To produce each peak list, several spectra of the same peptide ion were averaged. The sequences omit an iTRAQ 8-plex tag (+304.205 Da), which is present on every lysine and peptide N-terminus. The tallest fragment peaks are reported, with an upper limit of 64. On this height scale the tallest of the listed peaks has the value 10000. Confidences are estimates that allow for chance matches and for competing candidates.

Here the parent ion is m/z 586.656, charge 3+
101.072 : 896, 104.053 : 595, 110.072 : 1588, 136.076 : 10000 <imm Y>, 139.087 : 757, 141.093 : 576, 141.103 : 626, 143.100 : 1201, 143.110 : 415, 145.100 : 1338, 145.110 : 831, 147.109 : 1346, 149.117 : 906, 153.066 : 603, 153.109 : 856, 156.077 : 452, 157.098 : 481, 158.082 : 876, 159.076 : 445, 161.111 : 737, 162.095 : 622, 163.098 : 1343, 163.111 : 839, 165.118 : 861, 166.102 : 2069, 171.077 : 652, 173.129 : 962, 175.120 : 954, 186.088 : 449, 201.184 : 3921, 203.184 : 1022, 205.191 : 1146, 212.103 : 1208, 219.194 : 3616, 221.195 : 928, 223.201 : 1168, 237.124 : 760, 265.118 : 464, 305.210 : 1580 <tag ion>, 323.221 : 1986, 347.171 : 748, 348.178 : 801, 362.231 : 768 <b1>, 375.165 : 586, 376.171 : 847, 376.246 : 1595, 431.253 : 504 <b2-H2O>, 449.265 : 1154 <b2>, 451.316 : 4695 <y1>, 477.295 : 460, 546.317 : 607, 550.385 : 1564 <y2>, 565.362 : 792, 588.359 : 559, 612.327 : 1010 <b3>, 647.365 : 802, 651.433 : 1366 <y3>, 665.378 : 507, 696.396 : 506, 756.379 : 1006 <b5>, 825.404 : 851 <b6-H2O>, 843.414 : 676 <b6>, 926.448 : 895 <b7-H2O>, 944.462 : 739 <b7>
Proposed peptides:
1. GSYSGSTYTVK (99%)
Modified residues: only the fixed ones; Formula: C64[13C]14H124N18[15N]2O25; Calculated mass: 1756.9457 Da; Share of listed intensity explained: 35%; Bonds covered: 9 of 10; Order not shown by the fragments: S4-G5

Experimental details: In terms of species, the sample is from Escherichia coli. Fragmentation: HCD.